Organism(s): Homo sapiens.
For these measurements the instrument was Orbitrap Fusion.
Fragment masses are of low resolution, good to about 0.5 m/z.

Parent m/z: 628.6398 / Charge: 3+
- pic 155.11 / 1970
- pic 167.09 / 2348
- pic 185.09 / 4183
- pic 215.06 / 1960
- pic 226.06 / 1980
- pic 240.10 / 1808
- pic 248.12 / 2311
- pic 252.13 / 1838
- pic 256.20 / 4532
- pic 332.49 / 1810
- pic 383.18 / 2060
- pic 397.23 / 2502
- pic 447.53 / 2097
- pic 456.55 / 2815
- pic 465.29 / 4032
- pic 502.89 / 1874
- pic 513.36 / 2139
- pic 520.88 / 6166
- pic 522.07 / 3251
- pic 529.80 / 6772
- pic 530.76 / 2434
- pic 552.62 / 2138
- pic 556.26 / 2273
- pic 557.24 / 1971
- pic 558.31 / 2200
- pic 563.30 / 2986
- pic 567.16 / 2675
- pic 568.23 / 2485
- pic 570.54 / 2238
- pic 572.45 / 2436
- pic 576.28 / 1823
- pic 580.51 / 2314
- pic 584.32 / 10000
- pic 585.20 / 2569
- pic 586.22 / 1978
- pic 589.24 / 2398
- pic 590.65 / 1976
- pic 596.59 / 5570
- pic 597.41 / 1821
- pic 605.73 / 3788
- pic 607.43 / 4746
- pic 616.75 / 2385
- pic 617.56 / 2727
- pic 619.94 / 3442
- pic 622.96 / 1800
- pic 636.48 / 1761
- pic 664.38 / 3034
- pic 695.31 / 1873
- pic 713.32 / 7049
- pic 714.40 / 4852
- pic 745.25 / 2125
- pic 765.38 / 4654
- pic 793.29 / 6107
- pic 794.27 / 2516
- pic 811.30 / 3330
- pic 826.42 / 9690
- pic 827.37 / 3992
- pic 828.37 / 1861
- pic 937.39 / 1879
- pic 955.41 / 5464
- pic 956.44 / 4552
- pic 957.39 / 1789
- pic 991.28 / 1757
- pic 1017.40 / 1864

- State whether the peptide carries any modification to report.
  Yes. To be listed: a heavy SILAC label on R2, a heavy SILAC label on K7 and a heavy SILAC label on R15.

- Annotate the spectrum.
  185.09 y1+
256.20 y2+
513.36 y4+
584.32 y5+
713.32 y6+
826.42 y7+
955.41 y8+
664.38 b5+
793.29 b6+
397.23 b6++
465.29 b7++
529.80 b8++
167.09 y1-H2O+
695.31 y6-H2O+
520.88 b8-H2O++
622.96 p-H2O+++
585.20 y5+ isotope
794.27 b6+ isotope
827.37 y7+ isotope

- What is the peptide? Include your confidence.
  HR[Label:13C(6)15N(4)]DMNEK[Label:13C(6)15N(2)]ELEAQEAR[Label:13C(6)15N(4)] (0.99)

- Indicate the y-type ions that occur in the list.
  y1, y2, y4, y5, y6, y7 and y8.

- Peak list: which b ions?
  b5, b6, b7 and b8.